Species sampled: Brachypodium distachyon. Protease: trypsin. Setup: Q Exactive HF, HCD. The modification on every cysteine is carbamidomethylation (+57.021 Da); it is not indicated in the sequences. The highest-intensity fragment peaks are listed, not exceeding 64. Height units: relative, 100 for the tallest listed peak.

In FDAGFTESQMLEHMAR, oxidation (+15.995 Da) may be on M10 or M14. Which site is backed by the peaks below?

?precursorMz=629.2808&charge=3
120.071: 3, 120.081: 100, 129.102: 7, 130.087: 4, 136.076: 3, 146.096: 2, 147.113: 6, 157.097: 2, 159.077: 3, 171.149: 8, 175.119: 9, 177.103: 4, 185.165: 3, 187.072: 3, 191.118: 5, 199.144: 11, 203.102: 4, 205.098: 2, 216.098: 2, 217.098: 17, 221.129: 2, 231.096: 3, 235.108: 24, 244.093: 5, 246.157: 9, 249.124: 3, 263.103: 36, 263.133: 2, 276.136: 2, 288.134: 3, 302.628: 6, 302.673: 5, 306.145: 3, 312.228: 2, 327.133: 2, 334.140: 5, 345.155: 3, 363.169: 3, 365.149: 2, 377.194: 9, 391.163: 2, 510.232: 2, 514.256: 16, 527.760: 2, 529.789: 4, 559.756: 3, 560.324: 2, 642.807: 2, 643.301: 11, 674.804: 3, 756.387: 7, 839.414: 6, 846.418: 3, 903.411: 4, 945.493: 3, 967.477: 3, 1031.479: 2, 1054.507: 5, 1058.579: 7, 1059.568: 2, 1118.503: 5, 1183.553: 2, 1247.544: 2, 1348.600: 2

The observation of y3 at 377.194, y4 at 514.256 and y5 at 643.301 is consistent with M10 and inconsistent with M14. The residue carrying it is M10: FDAGFTESQM(ox)LEHMAR.

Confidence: 0.99
Peak assignments:
  120.081 imm. F
  159.077 internal DA-CO
  175.119 y1
  177.103 internal GF-CO
  187.072 internal DA
  203.102 internal TE-CO
  205.098 internal GF
  216.098 internal SQ
  221.129 internal FT-CO
  231.096 internal TE
  235.108 a2
  244.093 internal DAG
  246.157 y2
  249.124 internal FT
  263.103 b2
  276.136 internal AGF
  306.145 a3
  334.140 b3
  363.169 a4
  377.194 y3
  391.163 b4
  514.256 y4
  527.760 y9-CH4SO 2+
  559.756 y9 2+
  642.807 y11-CH4SO 2+
  643.301 y5
  674.804 y11 2+
  756.387 y6
  839.414 y7-CH4SO
  903.411 y7
  967.477 y8-CH4SO
  1031.479 y8
  1054.507 y9-CH4SO
  1118.503 y9
  1183.553 y10-CH4SO
  1247.544 y10
  1348.600 y11